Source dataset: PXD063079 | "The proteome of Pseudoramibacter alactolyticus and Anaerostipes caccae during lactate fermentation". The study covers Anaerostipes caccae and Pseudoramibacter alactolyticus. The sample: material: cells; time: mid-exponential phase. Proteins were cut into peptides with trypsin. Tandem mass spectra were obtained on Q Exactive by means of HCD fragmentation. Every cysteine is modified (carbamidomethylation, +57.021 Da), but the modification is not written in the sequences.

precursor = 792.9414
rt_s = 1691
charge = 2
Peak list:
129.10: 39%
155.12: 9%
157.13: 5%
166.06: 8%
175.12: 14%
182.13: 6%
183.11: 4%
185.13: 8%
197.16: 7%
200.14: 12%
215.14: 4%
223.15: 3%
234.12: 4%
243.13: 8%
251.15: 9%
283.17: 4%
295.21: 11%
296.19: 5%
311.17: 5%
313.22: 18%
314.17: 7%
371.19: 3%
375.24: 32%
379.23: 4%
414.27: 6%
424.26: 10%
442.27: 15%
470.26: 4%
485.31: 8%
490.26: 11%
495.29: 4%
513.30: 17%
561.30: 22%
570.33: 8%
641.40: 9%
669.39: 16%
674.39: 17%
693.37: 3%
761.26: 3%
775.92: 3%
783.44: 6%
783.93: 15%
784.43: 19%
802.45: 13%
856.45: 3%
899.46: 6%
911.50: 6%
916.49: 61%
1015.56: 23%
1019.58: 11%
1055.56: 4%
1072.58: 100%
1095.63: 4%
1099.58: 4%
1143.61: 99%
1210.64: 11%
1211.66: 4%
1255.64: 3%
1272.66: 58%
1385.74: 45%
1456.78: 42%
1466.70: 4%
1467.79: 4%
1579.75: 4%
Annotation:
175.12 → y1
375.24 → y3
490.26 → y4
561.30 → y5
674.39 → y6
802.45 → y7
916.49 → y8
1015.56 → y9
1072.58 → y10
1143.61 → y11
1272.66 → y12
1385.74 → y13
693.37 → y13²⁺
1456.78 → y14
200.14 → b2
313.22 → b3
442.27 → b4
513.30 → b5
570.33 → b6
669.39 → b7
783.44 → b8
911.50 → b9
1095.63 → b11
1210.64 → b12
899.46 → y8-NH3
1055.56 → y10-NH3
1255.64 → y12-NH3
182.13 → b2-H2O
183.11 → b2-NH3
295.21 → b3-H2O
296.19 → b3-NH3
424.26 → b4-H2O
495.29 → b5-H2O
414.27 → a4
485.31 → a5
641.40 → a7
783.93 → prec-H2O²⁺
784.43 → prec-NH3²⁺
157.13 → internal AL-CO
185.13 → internal AL
215.14 → internal LE-CO
243.13 → internal LE
314.17 → internal ALE
371.19 → internal LEAG
Interpretation: KALEAGVNQLADTVR (confidence 0.99)
Modified residues: none; Formula: C67H117N21O23; Calculated mass: 1583.8631 Da; Precursor mass error: +3.2 ppm; Intensity explained: 86%; Cleavages seen: 13 of 14; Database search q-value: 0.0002; Protein: Chaperonin GroEL (groL, B0MGN8); Protein's organism: Anaerostipes caccae; Observed mass: 1583.868 Da